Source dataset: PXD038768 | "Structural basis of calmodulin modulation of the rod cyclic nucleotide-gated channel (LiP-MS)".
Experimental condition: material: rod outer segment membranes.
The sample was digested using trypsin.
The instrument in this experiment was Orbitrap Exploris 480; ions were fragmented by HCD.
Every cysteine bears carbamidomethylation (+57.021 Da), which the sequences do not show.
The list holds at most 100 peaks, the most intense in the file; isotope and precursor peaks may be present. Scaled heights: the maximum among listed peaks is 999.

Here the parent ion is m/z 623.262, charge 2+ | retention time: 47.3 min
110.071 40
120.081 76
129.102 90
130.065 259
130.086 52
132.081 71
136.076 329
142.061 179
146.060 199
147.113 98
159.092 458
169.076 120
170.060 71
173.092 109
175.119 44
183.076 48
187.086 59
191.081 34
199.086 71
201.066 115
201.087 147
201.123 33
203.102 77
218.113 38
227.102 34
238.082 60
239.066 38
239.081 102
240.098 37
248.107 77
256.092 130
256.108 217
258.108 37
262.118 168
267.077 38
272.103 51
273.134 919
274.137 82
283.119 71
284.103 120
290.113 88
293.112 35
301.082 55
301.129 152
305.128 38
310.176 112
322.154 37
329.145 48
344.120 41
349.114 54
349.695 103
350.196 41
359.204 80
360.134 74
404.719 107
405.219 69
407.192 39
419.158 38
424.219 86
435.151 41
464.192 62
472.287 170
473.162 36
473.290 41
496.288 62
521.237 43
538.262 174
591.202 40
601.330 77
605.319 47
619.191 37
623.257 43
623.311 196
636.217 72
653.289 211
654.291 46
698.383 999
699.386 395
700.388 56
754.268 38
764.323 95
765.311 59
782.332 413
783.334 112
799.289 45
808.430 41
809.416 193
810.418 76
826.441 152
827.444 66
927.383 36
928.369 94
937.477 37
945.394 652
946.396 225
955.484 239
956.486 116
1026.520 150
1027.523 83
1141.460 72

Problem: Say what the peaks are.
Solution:
273.134  a2
945.394  y7
159.092  immonium W
782.332  y6
136.076  immonium Y
946.396  y7 isotope
653.289  y5
538.262  y4
301.129  b2
284.103  b2-17
310.176  y2
783.334  y6 isotope
147.113  y1
764.323  y6-18
928.369  y7-17
129.102  y1-18
424.219  y3
274.137  a2 isotope
283.119  b2-18
464.192  b3
765.311  y6-17
130.086  y1-17
654.291  y5 isotope
623.257  precursor^2+
521.237  y4-17
344.120  int(DNN)
407.192  y3-17
927.383  y7-18
473.162  int(EDNN)

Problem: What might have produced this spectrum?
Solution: NWYEDNNYK, 99%

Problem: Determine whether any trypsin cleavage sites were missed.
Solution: No.